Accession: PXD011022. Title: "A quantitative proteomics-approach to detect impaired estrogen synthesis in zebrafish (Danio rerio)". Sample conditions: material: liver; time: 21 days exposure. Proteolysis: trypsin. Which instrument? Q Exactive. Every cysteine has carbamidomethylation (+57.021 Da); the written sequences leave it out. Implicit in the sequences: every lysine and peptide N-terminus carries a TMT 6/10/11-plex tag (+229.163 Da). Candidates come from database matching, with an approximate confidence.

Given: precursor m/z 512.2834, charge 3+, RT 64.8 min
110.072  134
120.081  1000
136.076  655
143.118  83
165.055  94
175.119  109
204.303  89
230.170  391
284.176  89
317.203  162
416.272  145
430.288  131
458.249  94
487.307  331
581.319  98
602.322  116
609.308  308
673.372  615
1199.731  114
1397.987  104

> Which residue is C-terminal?
That is arginine (R).

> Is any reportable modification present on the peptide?
No, nothing to report.

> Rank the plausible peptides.
SVAADFLEQGIR
Assignment confidence: secure
Not ruled out: n/a

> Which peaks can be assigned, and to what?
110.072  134 ?
120.081  1000 Imm-F
136.076  655 ?
143.118  83 ?
165.055  94 ?
175.119  109 y1
204.303  89 ?
230.170  391 whole tag
284.176  89 ?
317.203  162 b1
416.272  145 b2
430.288  131 ?
458.249  94 ?
487.307  331 b3
581.319  98 ?
602.322  116 y5
609.308  308 ?
673.372  615 b5
1199.731  114 ?
1397.987  104 ?